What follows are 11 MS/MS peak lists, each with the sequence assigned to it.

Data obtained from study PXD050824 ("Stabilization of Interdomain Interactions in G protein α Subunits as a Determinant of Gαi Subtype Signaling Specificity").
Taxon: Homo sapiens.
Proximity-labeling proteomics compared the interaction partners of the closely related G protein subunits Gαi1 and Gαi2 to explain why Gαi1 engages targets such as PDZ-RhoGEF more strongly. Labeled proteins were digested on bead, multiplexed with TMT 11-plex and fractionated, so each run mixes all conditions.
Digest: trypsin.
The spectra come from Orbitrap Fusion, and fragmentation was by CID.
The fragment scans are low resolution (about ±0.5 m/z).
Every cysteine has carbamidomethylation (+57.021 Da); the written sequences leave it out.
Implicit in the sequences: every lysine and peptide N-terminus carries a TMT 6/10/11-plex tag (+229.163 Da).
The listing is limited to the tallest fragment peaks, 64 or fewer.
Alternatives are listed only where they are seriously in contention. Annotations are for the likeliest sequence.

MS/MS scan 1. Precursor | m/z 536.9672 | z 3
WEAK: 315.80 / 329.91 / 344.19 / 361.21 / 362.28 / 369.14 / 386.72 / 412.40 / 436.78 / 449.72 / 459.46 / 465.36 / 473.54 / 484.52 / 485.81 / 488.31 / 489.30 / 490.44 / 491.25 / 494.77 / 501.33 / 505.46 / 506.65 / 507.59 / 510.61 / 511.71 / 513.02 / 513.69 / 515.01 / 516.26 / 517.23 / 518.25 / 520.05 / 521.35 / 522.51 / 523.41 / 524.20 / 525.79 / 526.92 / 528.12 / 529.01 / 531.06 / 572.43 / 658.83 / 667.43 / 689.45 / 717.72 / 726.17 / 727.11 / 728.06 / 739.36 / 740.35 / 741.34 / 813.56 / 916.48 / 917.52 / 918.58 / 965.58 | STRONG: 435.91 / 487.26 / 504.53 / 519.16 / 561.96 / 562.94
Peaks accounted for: 435.91 = b4 2+, 487.26 = y4, 488.31 = y4 isotope, 504.53 = b5 2+, 561.96 = b6 2+, 739.36 = y6, 740.35 = y6 isotope
Possible identities:
#1 AKPDHDPNTR: highly likely, 90%
Calculated mass: 1607.8785 Da
Bond coverage: 3 of 9
From protein: 5'-3' exoribonuclease 1 (XRN1, Q8IZH2)

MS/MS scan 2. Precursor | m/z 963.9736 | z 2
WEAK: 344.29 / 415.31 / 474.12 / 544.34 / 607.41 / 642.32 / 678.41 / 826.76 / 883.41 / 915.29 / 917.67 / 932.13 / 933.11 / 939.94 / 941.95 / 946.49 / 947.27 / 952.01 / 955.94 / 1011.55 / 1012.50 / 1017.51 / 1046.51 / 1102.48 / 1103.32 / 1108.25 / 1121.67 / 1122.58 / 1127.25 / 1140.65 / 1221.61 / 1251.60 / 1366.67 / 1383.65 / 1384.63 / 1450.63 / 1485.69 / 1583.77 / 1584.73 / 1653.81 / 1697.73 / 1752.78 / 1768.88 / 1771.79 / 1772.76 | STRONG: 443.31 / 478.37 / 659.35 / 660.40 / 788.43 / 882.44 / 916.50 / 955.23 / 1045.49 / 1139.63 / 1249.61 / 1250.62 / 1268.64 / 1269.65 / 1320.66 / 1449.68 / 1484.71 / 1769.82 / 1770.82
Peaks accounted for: 344.29 = b1, 415.31 = a2, 443.31 = b2, 478.37 = y4, 544.34 = b3, 607.41 = y5, 642.32 = b4-NH3, 659.35 = b4, 678.41 = y6, 788.43 = b5, 882.44 = y8, 883.41 = y8 isotope, 916.50 = b6, 917.67 = b6 isotope, 955.23 = precursor-H2O 2+, 1011.55 = y9, 1012.50 = y9 isotope, 1017.51 = a7, 1045.49 = b7, 1046.51 = b7 isotope, 1102.48 = b8, 1103.32 = b8 isotope, 1121.67 = y10-H2O, 1139.63 = y10, 1140.65 = y10 isotope, 1221.61 = a9, 1249.61 = b9, 1268.64 = y11, 1269.65 = y11 isotope, 1320.66 = b10, 1366.67 = y12-NH3, 1383.65 = y12, 1384.63 = y12 isotope, 1449.68 = b11, 1450.63 = b11 isotope, 1484.71 = y13, 1485.69 = y13 isotope, 1583.77 = y14, 1584.73 = y14 isotope, 1653.81 = b13, 1752.78 = b14
Possible identities:
#1 NVTDEQEGFAEGFVR: almost certain, 99%
Calculated mass: 1925.9322 Da
Bond coverage: 13 of 14
From protein: Transcription factor Jun (JUN, P05412)

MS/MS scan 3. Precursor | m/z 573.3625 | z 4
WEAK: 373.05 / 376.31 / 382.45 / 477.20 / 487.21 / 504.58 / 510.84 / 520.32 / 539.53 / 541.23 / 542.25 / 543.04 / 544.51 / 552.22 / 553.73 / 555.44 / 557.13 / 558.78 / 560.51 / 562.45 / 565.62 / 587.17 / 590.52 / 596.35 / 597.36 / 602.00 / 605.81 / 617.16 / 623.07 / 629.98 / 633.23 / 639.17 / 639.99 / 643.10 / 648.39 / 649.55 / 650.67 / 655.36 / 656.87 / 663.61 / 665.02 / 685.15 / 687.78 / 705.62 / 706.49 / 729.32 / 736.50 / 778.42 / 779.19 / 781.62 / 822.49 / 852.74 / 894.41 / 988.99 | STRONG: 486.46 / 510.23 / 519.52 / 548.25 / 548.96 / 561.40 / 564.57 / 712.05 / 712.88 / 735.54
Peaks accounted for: 376.31 = y1, 486.46 = b7 3+ or y2-H2O, 519.52 = b8 3+, 561.40 = y3, 648.39 = y4, 665.02 = b6 2+, 729.32 = b7 2+, 735.54 = y5, 736.50 = y5 isotope, 778.42 = b8 2+, 822.49 = b9 2+, 852.74 = y12 2+
Possible identities:
#1 KLSKPSQVSSGQK: almost certain, 99%
Calculated mass: 2289.4192 Da
Bond coverage: 7 of 12
From protein: Ribosome biogenesis protein BMS1 homolog (BMS1, Q14692)

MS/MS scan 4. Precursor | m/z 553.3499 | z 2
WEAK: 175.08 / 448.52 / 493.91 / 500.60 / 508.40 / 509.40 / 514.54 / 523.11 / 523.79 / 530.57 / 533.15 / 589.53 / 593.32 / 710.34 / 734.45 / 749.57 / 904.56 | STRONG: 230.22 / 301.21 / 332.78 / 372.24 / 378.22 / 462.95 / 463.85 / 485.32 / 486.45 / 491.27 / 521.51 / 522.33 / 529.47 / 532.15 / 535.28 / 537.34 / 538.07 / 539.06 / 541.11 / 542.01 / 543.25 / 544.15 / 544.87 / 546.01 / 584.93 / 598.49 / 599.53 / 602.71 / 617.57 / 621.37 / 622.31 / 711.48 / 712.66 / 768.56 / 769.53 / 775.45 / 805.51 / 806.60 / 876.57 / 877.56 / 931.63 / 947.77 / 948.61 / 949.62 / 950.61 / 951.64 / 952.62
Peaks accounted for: 175.08 = y1, 301.21 = b1, 372.24 = b2, 378.22 = y3-NH3, 485.32 = b3, 491.27 = y4-NH3, 508.40 = y4, 544.15 = precursor-H2O 2+, 598.49 = b4, 599.53 = b4 isotope, 621.37 = y5, 711.48 = b5, 712.66 = b5 isotope, 734.45 = y6, 768.56 = b6, 769.53 = b6 isotope, 805.51 = y7, 931.63 = b7
Possible identities:
#1 AAIILGYR: almost certain, 99%
Calculated mass: 1104.6858 Da
Bond coverage: 7 of 7
From protein: UPF0606 protein KIAA1549 (KIAA1549, Q9HCM3)

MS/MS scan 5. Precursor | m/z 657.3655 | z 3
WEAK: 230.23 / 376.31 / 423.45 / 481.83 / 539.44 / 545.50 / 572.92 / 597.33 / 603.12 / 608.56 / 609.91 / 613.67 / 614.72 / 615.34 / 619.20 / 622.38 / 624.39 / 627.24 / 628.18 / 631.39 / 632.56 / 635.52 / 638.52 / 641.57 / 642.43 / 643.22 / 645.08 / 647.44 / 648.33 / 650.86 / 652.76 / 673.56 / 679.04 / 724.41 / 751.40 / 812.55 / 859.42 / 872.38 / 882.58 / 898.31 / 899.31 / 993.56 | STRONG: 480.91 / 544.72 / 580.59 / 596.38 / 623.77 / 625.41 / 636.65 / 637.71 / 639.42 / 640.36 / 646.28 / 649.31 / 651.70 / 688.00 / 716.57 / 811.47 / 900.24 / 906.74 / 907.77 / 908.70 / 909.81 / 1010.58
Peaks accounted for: 376.31 = y1, 423.45 = b3 2+, 480.91 = b4 2+, 539.44 = y2, 580.59 = b6 2+, 596.38 = y3, 597.33 = y3 isotope, 623.77 = b7 2+, 628.18 = y9 2+, 651.70 = precursor-H2O 3+, 679.04 = b8-H2O 2+, 688.00 = b8 2+, 716.57 = b9 2+ or b2, 724.41 = y4, 811.47 = y5, 812.55 = y5 isotope, 882.58 = y6, 993.56 = y7-NH3, 1010.58 = y7
Possible identities:
#1 KEEDQASQGYK: almost certain, 99%
Calculated mass: 1969.0725 Da
Bond coverage: 9 of 10
From protein: Rho GTPase-activating protein 35 (ARHGAP35, Q9NRY4)

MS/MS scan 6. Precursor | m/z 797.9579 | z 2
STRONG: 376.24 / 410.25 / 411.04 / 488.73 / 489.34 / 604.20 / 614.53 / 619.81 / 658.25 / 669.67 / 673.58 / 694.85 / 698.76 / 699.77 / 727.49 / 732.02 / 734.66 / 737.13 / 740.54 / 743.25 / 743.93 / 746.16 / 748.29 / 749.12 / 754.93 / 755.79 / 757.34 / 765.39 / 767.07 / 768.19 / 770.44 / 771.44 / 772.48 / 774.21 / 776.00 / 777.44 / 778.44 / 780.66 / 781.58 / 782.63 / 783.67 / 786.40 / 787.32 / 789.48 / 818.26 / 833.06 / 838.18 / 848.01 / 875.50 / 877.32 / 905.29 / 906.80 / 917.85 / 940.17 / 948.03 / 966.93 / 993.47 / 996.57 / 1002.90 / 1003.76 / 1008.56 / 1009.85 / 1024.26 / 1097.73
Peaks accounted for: 376.24 = y1, 748.29 = y4, 749.12 = y4 isotope, 877.32 = y5, 1008.56 = y6
Possible identities:
#1 KMEENEK: highly likely, 90%
Calculated mass: 1593.9005 Da
Bond coverage: 4 of 6
From protein: Kinesin-1 heavy chain (KIF5B, P33176)

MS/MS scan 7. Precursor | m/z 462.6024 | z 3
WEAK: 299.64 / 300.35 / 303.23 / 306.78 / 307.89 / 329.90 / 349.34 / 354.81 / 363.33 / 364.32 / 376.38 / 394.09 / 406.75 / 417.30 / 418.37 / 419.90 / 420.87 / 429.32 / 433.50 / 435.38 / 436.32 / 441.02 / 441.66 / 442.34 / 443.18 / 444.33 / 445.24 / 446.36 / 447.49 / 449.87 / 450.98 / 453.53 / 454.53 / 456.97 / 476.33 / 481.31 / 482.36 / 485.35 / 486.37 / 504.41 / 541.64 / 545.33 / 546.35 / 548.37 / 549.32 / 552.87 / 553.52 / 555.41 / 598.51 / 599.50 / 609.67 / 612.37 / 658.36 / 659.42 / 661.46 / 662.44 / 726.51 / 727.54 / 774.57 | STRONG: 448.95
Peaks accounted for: 363.33 = b4 2+, 417.30 = y3-H2O, 419.90 = b5 2+, 435.38 = y3, 436.32 = y3 isotope, 481.31 = b2, 482.36 = b2 isotope, 548.37 = y4, 549.32 = y4 isotope, 661.46 = y5, 662.44 = y5 isotope, 774.57 = y6
Possible identities:
#1 NHMLLLYPR: almost certain, 98%
Calculated mass: 1384.7852 Da
Bond coverage: 5 of 8
From protein: WD repeat-containing protein 11 (WDR11, Q9BZH6)

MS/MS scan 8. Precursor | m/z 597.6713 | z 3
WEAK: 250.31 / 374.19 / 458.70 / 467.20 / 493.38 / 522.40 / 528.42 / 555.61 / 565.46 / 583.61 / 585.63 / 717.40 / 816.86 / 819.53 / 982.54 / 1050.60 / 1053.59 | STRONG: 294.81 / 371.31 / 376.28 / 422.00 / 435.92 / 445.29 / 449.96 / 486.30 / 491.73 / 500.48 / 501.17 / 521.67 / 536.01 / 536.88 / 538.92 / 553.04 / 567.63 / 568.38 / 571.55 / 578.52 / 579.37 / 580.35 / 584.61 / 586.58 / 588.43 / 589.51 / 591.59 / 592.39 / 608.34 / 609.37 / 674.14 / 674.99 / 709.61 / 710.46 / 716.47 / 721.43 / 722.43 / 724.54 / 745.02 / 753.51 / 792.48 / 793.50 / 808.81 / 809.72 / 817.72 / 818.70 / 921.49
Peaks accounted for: 250.31 = b2 2+, 371.31 = b4 2+, 374.19 = y3, 435.92 = b5 2+, 445.29 = y4, 500.48 = b6 2+, 536.01 = b7 2+, 583.61 = b8-H2O 2+, 592.39 = b8 2+, 608.34 = y5, 609.37 = y5 isotope, 674.14 = b9 2+, 709.61 = b10 2+, 721.43 = y6, 722.43 = y6 isotope, 745.02 = b11 2+, 792.48 = y7, 793.50 = y7 isotope, 808.81 = b12 2+, 921.49 = y8, 1050.60 = y9
Possible identities:
#1 LRLEEEALYAAQR: almost certain, 99%
Calculated mass: 1789.9889 Da
Bond coverage: 10 of 12
From protein: AP-1 complex-associated regulatory protein (AP1AR, Q63HQ0)

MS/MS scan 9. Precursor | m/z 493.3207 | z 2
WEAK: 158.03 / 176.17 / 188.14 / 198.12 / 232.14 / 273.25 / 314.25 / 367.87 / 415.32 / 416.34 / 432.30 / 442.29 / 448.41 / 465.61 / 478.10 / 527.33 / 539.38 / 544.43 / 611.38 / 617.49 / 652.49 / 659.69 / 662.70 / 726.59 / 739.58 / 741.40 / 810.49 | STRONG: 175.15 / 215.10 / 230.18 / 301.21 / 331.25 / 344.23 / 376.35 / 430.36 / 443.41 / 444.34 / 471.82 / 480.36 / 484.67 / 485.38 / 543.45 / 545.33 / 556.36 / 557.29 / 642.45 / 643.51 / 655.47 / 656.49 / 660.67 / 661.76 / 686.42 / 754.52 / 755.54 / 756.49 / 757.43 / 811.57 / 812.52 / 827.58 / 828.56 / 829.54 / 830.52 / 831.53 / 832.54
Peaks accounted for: 175.15 = y1, 215.10 = y2-NH3, 232.14 = y2, 314.25 = y3-NH3, 331.25 = y3, 344.23 = b1, 415.32 = a2, 430.36 = y4, 443.41 = b2, 484.67 = precursor-H2O 2+, 539.38 = b3-NH3, 543.45 = y5, 544.43 = y5 isotope, 556.36 = b3, 557.29 = b3 isotope, 642.45 = y6, 655.47 = b4, 656.49 = b4 isotope, 726.59 = a5, 754.52 = b5, 811.57 = b6
Possible identities:
#1 NVLVVGR: almost certain, 99%
Calculated mass: 984.6283 Da
Bond coverage: 6 of 6
From protein: SH3 domain-binding protein 4 (SH3BP4, Q9P0V3)

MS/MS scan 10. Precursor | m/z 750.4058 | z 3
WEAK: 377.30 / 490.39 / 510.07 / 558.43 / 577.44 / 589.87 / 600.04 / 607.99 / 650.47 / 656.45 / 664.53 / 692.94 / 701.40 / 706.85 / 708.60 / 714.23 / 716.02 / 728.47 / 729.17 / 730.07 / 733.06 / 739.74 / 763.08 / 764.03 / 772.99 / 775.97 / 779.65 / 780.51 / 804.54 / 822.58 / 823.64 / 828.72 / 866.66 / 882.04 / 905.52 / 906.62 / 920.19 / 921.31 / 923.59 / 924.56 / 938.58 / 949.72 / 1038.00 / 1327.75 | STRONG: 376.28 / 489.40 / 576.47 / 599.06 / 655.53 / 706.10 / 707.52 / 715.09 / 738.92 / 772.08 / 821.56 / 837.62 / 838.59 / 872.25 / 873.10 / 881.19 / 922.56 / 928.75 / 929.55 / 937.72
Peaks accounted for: 376.28 = y1, 377.30 = y1 isotope, 489.40 = y2, 490.39 = y2 isotope, 558.43 = y3-H2O, 576.47 = y3, 577.44 = y3 isotope, 599.06 = b9-H2O 2+, 607.99 = b9 2+, 655.53 = b10-H2O 2+, 664.53 = b10 2+, 706.10 = b11-H2O 2+, 707.52 = y4, 708.60 = y4 isotope, 715.09 = b11 2+, 763.08 = b12-H2O 2+ or y12-NH3 2+, 772.08 = b12 2+, 779.65 = b5, 804.54 = y5-NH3, 821.56 = y5, 822.58 = y5 isotope, 837.62 = b13 2+, 866.66 = b6, 881.19 = b14 2+, 905.52 = y6-NH3, 906.62 = y6-NH3 isotope, 922.56 = y6, 923.59 = y6 isotope, 928.75 = b15-H2O 2+, 937.72 = b15 2+, 1327.75 = b10
Possible identities:
#1 HLDLASCTSITNMSLK: almost certain, 99%
Calculated mass: 2248.1961 Da
Bond coverage: 9 of 15
From protein: F-box/LRR-repeat protein 20 (FBXL20, Q96IG2)

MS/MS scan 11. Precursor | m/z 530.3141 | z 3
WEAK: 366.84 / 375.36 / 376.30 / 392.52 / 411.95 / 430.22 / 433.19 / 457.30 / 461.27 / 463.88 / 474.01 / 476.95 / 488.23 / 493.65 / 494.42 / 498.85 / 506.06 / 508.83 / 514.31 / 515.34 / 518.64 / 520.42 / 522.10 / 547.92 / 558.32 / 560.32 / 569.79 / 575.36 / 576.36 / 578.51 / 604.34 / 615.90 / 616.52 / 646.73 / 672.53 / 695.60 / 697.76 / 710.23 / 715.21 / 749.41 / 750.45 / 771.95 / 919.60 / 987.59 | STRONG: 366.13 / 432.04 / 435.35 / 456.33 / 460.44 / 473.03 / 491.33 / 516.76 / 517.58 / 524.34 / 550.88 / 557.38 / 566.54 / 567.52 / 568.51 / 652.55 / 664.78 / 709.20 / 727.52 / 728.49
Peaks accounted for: 432.04 = b6 2+, 456.33 = y4, 457.30 = y4 isotope, 460.44 = b7 2+, 516.76 = b8 2+, 524.34 = precursor-H2O 3+, 557.38 = y5, 558.32 = y5 isotope, 567.52 = b9 2+, 615.90 = b10 2+, 727.52 = y7, 749.41 = b5, 750.45 = b5 isotope, 919.60 = b7
Possible identities:
#1 YVASVLGLTPSPR: highly likely, 90%
Calculated mass: 1587.9187 Da
Bond coverage: 6 of 12